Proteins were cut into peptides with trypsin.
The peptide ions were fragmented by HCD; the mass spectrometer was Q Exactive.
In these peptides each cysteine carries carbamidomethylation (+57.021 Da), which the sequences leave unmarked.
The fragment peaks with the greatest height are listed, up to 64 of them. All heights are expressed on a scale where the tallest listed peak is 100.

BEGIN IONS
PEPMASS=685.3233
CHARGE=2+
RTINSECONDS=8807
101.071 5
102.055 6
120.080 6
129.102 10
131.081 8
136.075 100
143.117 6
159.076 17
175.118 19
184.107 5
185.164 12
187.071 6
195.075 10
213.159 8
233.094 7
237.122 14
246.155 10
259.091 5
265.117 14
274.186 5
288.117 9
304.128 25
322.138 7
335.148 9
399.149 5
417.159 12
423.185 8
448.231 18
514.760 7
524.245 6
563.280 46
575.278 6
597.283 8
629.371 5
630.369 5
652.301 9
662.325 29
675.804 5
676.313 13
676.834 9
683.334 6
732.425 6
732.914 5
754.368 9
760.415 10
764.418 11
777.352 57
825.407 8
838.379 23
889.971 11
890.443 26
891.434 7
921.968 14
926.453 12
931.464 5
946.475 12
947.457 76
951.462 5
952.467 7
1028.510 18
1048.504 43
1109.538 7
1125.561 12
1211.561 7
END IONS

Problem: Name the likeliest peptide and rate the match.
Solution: {"GTYTGLDVDICR": "confident, 99%"}

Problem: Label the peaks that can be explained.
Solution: 136.075: imm(Y) | 947.457: y8 | 777.352: y6 | 1048.504: y9 | 662.325: y5 | 890.443: y7 | 304.128: b3-H2O | 175.118: y1 | 448.231: y3 | 159.076: b2 | 237.122: int(TY-CO) | 265.117: int(TY) | 676.313: p-H2O^2 | 335.148: y2 | 597.283: y10-H2O^2 | 131.081: a2 | 423.185: b4 | 322.138: b3 | 1211.561: y10 | 575.278: b6-H2O
Probable second peptide in the scan: KPEGEAAAATPPADDLVWGR/3 at m/z 684.34, with 630.369: y5 | 683.334: b7 | 754.368: b8 | 825.407: b9 | 926.453: b10 | 931.464: y8 | 1028.510: y9 | 1125.561: y10